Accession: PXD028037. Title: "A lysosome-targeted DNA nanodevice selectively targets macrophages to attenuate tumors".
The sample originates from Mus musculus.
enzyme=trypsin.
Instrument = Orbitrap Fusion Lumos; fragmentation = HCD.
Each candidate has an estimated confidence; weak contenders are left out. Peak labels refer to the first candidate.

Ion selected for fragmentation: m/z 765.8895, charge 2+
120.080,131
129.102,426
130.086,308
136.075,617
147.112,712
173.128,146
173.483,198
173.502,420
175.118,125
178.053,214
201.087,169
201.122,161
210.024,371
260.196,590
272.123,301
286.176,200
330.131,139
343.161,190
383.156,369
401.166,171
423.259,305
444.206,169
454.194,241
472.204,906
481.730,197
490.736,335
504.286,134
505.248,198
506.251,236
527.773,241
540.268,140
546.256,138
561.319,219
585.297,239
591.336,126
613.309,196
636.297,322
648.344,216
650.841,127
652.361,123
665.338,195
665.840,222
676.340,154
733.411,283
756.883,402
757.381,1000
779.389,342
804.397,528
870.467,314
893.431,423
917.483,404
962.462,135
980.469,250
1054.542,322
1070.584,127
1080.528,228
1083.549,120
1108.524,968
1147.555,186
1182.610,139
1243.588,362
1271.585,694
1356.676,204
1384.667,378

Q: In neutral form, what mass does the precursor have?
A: Neutral mass = 2 × (m/z − 1.00728) = 1529.764 Da.

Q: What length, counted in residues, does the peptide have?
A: A total of 12 residues.

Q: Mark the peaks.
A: y1+ +K (147.112), y2+ +L (260.196), y3+ +Y (423.259), b4+ (561.319), b5+ +S (648.344), b6+ +M (779.389), b7+ +N (893.431), b8+ +S (980.469), b8++ (490.736), b9+ +Q (1108.524), b10+ +Y (1271.585), b10++ (636.297), b11+ +L (1384.667), y1-H2O+ (129.102), y1-NH3+ (130.086), y9-H2O+ (1080.528), y10-H2O+ (1243.588), y11-H2O+ (1356.676), b8-H2O+ (962.462), b8-H2O++ (481.730), b9-NH3++ (546.256), precursor-H2O++ (756.883), precursor-NH3++ (757.381), imm. Y (136.075)

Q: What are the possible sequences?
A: RLYQSMNSQYLK
Reliability: 99%
Next best: none

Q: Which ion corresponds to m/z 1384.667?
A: The peak at m/z 1384.667 belongs to b11+, i.e. the first 11 residues (RLYQSMNSQYL), charge 1+.

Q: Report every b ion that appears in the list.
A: b4, b5, b6, b7, b8, b9, b10 and b11.

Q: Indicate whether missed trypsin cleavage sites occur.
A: 1 (after R1).

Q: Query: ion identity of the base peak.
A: The peak at m/z 757.381 is precursor-NH3++: the whole peptide after loss of ammonia.